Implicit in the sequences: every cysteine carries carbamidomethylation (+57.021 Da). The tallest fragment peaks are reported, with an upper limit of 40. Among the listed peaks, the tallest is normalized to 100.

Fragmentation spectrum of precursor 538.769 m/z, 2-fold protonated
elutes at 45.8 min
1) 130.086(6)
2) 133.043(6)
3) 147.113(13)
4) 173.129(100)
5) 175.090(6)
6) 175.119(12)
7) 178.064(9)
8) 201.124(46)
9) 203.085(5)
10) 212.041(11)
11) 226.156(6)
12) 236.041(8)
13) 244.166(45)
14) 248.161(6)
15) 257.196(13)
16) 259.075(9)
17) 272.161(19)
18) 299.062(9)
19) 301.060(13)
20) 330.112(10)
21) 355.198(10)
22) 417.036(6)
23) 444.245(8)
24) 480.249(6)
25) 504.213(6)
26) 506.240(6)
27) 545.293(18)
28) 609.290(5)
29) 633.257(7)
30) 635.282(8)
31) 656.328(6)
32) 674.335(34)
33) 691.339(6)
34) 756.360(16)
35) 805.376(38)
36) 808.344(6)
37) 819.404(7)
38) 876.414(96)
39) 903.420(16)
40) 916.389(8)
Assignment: SLAMETAEPK (secure, 99%)
Calculated mass: 1075.5220 Da | Explained intensity: 69% | Bonds covered: 7 of 9 | Measured neutral mass: 1075.523 Da | Order not shown by the fragments: S1-L2, A7-E8
Identified fragments:
- 147.113: y(1)
- 244.166: y(2)
- 444.245: y(4)
- 545.293: y(5)
- 674.335: y(6)
- 805.376: y(7)
- 876.414: y(8)
- 201.124: b(2)
- 272.161: b(3)
- 130.086: y(1)-NH3
- 226.156: y(2)-H2O
- 355.198: y(3)-H2O
- 656.328: y(6)-H2O
- 173.129: a(2)
- 175.090: internal AM-CO
- 203.085: internal AM
Apparently also in the isolation window: CCFETMTK (2+, m/z 538.71): y(2) 248.161, y(4) 480.249, y(5) 609.290, y(6) 756.360, y(7) 916.389

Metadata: The sample: organism: Cuerna striata; material: spermatostyles (pooled from several males); extract: SDS-PAGE gel slice, in-gel tryptic digest; fraction: gel slice 2. Proteins were cut into peptides with trypsin. Measured on Orbitrap Fusion Lumos.